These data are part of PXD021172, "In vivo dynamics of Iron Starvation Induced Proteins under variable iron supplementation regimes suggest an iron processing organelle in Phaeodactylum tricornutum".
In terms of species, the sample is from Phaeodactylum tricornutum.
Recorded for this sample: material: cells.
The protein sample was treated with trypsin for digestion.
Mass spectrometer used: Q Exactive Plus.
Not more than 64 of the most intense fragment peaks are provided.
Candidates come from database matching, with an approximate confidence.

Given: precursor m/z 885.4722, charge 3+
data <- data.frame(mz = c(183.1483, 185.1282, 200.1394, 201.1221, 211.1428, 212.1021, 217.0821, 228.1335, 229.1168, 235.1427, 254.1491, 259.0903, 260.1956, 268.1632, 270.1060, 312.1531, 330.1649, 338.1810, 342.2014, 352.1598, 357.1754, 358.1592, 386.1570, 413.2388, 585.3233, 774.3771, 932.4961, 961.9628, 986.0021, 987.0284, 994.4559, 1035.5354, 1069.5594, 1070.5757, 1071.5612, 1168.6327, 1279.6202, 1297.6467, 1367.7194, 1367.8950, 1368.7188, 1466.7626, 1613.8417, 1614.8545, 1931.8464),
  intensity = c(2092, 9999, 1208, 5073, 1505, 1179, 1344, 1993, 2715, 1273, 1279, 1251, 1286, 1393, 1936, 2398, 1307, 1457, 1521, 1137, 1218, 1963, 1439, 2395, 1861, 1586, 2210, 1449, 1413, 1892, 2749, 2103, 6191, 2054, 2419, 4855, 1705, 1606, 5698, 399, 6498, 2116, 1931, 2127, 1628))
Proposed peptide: ALLDTAVEEVFVAQVHNLEQSTLK
Estimated confidence: 90%
PTMs: none | Theoretical neutral mass: 2653.3963 Da | Error: -0.6 ppm | Matched intensity: 54% | Backbone bonds with an ion: 10 of 23 | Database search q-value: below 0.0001 | Protein: Uncharacterized protein (PTTT1_LOCUS10866, A0A8J9X0C9) | Residues: 125-148 | Protein's organism: Phaeodactylum tricornutum | Measured neutral mass: 2653.395 Da | Stretches of unproven order: A1-L2, L3-D4, T5-A6, E8-V10, F11-V12, A13-Q14, N17-T22, L23-K24
Fragment assignments: 260.1956 [y2], 932.4961 [y8], 1069.5594 [y9], 1168.6327 [y10], 1367.7194 [y12], 1613.8417 [y14], 986.0021 [y17^2], 1035.5354 [y18^2], 185.1282 [b2], 413.2388 [b4], 585.3233 [b6], 312.1531 [internal-LDT-18], 330.1649 [internal-LDT], 342.2014 [internal-LLD], 357.1754 [internal-NLE], 358.1592 [internal-VEE], 1368.7188 [y12 iso1], 1614.8545 [y14 iso1]